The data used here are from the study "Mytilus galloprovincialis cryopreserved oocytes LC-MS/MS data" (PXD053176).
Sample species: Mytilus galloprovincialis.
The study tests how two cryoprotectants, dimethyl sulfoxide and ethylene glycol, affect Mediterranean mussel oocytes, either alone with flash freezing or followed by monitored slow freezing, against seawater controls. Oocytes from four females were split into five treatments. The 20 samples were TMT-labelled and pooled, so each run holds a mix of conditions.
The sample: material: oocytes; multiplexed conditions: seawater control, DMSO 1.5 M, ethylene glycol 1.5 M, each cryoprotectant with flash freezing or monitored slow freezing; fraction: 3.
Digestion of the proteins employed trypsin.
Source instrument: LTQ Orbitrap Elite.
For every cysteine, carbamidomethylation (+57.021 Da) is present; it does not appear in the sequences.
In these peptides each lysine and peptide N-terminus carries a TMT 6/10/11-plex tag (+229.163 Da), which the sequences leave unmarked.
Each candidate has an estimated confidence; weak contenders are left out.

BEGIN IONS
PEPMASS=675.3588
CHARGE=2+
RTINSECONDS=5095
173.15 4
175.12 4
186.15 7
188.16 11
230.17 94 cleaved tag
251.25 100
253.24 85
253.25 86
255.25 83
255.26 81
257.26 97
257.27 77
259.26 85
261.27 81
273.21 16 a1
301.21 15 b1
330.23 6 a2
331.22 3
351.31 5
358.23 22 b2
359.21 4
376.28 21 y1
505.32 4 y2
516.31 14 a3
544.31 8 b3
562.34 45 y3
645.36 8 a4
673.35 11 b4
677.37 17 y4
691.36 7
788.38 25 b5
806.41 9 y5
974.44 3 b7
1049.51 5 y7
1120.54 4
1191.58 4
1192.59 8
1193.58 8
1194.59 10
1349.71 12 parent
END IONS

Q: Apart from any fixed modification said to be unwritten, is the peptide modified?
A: Yes. The peptide carries the following: deamidation on N5.

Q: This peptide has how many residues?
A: A total of 8 residues.

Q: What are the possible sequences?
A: AGWEN(+0.98)GEK - 99%

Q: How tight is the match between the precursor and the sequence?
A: Calculated m/z 675.3587 implies an error of +0.1 ppm.